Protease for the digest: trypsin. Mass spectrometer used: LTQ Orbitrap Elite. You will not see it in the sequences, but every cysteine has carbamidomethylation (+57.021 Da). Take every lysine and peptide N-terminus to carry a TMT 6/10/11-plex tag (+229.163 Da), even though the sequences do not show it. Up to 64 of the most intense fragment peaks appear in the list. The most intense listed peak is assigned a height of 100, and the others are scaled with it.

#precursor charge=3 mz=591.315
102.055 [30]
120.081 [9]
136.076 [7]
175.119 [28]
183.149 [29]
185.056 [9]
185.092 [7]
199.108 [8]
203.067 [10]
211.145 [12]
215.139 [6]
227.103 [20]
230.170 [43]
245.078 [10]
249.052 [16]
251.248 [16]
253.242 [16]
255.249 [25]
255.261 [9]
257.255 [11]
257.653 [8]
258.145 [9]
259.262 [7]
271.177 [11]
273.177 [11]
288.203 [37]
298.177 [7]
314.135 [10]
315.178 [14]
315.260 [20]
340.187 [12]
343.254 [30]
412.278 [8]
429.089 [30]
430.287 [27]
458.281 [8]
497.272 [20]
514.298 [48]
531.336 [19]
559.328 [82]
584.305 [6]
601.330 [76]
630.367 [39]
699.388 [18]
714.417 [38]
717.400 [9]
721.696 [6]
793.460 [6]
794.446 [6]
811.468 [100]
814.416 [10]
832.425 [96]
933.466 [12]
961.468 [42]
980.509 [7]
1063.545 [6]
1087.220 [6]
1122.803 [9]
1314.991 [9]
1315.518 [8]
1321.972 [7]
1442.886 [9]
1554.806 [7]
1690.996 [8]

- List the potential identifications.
  ISEASDEPLSPELR (99%)

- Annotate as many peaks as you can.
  {"102.06": "Imm-E", "175.12": "y1", "183.15": "int PL-CO", "185.06": "int SD-H2O", "185.09": "int SP", "199.11": "int EP-CO", "203.07": "int SD", "211.15": "int PL", "227.10": "int EP", "230.17": "intact tag", "245.08": "int DE", "257.65": "y4 2+", "271.18": "y2-NH3", "288.20": "y2", "298.18": "int PLS", "314.14": "int SPE", "315.26": "a1", "340.19": "int EPL", "343.25": "b1", "412.28": "b2-H2O", "430.29": "b2", "497.27": "y4-NH3", "514.30": "y4", "531.34": "a3", "559.33": "b3", "584.31": "y5-NH3", "601.33": "y5", "630.37": "b4", "699.39": "b5-H2O", "714.42": "y6", "717.40": "b5", "793.46": "y7-H2O", "794.45": "y7-NH3", "811.47": "y7", "814.42": "b6-H2O", "832.43": "b6", "961.47": "b7"}

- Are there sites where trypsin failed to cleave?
  Zero missed sites.

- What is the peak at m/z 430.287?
  For m/z 430.287, the assignment is b2: the first 2 residues (IS), charge 1+.

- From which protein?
  Long-chain-fatty-acid--CoA ligase (A0A3Q2E8G2), residues 221 to 234.

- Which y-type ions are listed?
  y1, y2, y4, y5, y6 and y7.